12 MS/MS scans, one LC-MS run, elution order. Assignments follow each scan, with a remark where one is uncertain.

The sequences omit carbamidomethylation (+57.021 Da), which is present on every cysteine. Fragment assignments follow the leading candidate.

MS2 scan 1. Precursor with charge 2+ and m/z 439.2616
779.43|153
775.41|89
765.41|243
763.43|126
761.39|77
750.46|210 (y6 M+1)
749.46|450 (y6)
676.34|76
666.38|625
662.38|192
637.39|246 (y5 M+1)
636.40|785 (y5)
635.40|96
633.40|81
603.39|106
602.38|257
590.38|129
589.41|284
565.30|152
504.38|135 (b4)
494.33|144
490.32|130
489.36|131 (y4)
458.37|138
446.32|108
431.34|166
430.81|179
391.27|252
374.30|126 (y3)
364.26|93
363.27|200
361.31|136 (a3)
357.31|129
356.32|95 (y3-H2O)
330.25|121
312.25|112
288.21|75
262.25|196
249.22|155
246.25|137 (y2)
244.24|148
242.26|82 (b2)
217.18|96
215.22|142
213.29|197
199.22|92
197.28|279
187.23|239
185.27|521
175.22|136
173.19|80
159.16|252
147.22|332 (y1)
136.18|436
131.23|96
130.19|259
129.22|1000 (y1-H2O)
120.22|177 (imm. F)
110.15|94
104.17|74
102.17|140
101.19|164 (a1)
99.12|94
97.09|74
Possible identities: {"KIFDQVK": 0.99}
PTMs: none | Bonds covered: 6 of 6

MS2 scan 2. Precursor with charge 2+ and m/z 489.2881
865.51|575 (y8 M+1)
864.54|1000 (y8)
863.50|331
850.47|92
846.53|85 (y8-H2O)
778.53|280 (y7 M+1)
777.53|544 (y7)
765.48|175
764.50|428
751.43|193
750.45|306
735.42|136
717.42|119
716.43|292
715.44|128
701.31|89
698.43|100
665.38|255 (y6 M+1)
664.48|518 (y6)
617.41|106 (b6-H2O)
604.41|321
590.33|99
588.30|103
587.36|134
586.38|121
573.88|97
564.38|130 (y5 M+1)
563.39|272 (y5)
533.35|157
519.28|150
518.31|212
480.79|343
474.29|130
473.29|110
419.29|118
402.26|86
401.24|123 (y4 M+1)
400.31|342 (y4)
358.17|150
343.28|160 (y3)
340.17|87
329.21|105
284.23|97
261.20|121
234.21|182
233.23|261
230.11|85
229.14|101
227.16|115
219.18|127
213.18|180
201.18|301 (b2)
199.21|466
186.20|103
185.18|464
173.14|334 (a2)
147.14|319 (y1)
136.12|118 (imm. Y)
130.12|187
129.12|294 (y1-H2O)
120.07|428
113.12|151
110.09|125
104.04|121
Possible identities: {"ISLTYGPVK": 0.99}
PTMs: none | Bonds covered: 7 of 8

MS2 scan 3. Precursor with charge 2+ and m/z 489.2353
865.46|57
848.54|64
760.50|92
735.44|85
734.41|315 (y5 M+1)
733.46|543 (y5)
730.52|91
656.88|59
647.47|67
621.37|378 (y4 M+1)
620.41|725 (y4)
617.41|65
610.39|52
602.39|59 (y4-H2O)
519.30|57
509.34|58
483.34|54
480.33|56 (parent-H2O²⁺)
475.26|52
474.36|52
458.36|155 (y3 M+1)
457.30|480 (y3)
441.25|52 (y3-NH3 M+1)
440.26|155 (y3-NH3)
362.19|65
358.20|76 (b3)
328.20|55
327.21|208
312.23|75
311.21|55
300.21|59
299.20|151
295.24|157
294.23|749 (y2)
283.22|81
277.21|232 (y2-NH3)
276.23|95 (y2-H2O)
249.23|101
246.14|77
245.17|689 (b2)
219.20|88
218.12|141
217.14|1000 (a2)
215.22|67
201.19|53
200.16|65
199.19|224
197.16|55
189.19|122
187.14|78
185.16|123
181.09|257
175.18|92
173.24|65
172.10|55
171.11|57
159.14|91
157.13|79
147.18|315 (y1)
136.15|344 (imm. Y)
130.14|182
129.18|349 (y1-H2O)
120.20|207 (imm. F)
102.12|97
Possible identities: {"DEIYYFK": 0.99}
PTMs: none | Bonds covered: 5 of 6

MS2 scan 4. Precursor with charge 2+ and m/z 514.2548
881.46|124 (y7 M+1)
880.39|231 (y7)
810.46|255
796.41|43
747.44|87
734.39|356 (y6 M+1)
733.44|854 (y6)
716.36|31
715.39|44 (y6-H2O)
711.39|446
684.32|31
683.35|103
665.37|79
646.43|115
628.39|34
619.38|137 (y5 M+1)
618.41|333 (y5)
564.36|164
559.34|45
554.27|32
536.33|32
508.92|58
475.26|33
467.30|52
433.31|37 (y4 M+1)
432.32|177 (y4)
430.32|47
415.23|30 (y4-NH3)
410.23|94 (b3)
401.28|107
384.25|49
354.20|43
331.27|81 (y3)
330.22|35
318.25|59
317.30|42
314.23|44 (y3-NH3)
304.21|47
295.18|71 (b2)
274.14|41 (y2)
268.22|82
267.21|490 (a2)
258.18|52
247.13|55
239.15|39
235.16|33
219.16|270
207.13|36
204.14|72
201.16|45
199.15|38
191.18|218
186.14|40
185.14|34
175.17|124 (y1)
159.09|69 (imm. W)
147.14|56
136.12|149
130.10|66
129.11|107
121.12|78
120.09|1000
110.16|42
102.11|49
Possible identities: {"FFDWTGVR": 0.99}
PTMs: none | Bonds covered: 7 of 7

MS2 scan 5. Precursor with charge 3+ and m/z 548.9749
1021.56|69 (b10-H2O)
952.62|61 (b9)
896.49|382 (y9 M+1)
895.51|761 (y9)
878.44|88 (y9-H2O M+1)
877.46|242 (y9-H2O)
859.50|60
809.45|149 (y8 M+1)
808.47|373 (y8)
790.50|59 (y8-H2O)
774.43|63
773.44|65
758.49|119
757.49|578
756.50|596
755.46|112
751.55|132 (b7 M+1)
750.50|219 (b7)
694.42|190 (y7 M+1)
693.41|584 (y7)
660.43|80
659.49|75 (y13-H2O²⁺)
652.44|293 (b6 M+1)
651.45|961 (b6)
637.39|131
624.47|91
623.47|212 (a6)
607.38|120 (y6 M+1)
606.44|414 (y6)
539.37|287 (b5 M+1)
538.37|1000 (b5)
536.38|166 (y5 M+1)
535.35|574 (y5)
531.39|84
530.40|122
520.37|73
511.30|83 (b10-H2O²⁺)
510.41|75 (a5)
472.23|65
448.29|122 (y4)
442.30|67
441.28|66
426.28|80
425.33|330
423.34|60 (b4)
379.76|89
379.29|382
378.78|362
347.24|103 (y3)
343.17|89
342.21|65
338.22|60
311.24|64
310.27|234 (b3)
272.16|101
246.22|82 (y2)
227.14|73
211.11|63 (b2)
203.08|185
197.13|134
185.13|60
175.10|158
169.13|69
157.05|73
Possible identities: {"IPVIDIVSDSASTTVK": 0.99}
PTMs: none | Bonds covered: 13 of 15

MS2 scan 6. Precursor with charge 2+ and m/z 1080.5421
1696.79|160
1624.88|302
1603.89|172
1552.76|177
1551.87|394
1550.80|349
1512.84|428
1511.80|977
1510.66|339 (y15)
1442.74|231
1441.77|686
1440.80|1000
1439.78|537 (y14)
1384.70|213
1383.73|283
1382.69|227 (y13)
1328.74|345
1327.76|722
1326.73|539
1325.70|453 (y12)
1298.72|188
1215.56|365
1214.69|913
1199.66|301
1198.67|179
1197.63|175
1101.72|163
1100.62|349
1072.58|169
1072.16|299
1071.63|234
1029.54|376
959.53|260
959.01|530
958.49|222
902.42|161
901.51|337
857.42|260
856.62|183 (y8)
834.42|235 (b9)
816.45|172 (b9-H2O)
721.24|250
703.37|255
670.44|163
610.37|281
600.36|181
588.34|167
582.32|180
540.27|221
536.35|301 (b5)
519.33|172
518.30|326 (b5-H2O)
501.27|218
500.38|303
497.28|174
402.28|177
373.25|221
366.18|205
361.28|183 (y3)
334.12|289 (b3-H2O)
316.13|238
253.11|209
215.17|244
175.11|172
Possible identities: {"YSTLAIAGGPGWESSGTYTIK via the M+1 peak": 0.90}
PTMs: none | Bonds covered: 7 of 20

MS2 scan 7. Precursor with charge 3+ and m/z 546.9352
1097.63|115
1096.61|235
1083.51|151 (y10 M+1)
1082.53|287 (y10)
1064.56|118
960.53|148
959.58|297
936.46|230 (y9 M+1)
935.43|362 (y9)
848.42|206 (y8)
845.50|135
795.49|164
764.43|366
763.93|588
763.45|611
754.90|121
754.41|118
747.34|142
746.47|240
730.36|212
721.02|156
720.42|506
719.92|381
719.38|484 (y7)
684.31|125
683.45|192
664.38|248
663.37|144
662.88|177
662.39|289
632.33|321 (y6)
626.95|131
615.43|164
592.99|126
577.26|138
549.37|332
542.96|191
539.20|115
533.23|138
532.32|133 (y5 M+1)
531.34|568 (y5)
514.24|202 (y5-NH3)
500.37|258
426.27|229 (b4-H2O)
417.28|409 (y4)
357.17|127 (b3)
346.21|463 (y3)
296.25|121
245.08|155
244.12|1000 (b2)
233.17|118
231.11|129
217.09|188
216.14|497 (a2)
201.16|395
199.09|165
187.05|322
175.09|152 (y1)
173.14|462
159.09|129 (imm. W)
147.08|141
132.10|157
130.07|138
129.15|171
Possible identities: {"GWISIFSESTNAGNR": 0.99}
PTMs: none | Bonds covered: 11 of 14

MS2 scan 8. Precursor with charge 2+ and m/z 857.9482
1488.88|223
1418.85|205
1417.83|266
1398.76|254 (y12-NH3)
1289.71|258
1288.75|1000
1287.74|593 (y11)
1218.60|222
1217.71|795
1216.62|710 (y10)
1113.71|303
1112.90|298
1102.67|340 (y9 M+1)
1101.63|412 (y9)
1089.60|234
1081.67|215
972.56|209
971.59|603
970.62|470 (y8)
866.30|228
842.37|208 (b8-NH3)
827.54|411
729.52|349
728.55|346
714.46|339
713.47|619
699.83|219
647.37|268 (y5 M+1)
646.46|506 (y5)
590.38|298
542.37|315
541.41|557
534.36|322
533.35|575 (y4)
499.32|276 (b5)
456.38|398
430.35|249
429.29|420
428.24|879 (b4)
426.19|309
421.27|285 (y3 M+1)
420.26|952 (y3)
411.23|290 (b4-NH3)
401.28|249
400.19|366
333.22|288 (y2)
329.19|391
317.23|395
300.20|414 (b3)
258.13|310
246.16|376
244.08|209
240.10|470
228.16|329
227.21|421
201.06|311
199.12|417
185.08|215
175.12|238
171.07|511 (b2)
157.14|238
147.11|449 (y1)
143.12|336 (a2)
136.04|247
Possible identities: {"VAEQADMNPLLLSWK": 0.99}
PTMs: none | Bonds covered: 11 of 14

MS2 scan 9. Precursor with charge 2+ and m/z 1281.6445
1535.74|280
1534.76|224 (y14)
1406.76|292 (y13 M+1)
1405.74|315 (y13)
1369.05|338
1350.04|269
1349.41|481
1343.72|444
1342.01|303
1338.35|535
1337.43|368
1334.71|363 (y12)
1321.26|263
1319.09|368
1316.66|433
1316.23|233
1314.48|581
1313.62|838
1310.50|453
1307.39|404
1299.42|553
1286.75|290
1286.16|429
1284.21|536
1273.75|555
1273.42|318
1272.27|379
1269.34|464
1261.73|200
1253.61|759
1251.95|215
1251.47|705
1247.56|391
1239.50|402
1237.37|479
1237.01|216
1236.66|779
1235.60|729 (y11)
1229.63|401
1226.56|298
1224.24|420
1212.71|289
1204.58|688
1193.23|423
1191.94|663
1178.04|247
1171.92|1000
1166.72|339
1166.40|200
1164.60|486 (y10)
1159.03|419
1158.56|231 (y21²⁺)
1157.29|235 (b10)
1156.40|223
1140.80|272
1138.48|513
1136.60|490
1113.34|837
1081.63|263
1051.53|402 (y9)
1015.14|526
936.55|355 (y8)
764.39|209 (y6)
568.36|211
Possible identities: {"VFPNLNETLEAVALDGDNNEIFK": 0.90}
PTMs: none | Bonds covered: 9 of 22

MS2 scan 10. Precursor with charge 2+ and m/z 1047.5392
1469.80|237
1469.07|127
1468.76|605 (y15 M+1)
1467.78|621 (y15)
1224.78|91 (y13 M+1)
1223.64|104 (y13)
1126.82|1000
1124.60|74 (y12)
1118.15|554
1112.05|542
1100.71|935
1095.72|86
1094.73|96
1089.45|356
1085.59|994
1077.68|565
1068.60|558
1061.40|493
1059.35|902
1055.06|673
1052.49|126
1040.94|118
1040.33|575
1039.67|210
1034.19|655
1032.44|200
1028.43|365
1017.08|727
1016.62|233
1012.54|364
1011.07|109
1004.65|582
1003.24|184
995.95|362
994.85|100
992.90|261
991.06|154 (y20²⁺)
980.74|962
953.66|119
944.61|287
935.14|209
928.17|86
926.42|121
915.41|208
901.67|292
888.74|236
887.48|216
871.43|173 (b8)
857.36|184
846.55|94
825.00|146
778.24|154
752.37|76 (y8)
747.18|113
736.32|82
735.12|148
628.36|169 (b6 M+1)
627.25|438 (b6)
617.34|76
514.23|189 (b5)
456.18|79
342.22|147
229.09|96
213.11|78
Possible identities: {"IGDPMIPFVAGMLSSASSVSK": 0.90}
PTMs: none | Bonds covered: 6 of 20

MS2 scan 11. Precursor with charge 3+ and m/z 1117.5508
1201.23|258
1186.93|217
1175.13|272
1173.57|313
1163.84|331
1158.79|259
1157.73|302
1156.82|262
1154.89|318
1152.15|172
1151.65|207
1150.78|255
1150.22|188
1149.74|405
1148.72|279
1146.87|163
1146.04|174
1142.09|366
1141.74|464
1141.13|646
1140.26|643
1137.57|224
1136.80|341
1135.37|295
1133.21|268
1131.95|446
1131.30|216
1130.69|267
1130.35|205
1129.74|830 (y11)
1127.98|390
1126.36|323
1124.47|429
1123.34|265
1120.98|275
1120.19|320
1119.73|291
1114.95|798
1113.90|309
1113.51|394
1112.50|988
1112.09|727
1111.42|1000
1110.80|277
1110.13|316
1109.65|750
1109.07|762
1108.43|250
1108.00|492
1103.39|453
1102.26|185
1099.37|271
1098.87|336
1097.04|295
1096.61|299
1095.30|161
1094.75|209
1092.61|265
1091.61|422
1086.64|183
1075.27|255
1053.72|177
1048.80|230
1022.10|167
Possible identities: {"TTANTTAGDALIPMSTDIDTCALIAAGIESIDK": 0.60}

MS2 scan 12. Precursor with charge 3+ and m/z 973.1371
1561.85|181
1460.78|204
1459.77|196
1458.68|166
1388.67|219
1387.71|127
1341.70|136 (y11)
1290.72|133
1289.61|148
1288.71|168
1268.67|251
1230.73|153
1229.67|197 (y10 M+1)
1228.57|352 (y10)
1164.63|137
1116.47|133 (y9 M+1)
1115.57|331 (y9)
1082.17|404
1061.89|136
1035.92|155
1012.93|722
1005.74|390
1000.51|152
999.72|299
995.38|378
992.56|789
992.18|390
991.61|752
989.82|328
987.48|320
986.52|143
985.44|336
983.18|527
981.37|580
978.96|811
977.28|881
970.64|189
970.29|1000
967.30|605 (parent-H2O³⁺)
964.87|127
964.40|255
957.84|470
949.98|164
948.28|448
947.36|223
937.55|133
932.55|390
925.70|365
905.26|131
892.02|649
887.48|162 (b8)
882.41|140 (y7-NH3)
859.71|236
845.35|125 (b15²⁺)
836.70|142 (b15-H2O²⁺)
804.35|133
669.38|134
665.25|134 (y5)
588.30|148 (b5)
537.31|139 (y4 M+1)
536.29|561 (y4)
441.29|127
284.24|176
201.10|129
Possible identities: {"M[+15.9949]QAQLAEVVSNFNQLIDTYAEPEYK": 0.90}
PTMs: oxidation on M1 | Bonds covered: 7 of 24

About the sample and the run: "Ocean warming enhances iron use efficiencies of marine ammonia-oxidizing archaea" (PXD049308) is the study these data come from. Taxon: Nitrosopumilus maritimus SCM1. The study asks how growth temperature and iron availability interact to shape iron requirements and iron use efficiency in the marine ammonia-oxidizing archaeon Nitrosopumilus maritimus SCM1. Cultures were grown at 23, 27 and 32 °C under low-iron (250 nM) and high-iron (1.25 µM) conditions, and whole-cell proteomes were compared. Experimental condition: strain: SCM1; material: whole cells; medium: trace metal clean medium with 1 mM ammonia. Proteins were subjected to digestion with trypsin. Analysis was carried out on Orbitrap Fusion. Fragment tolerance: 0.5 m/z.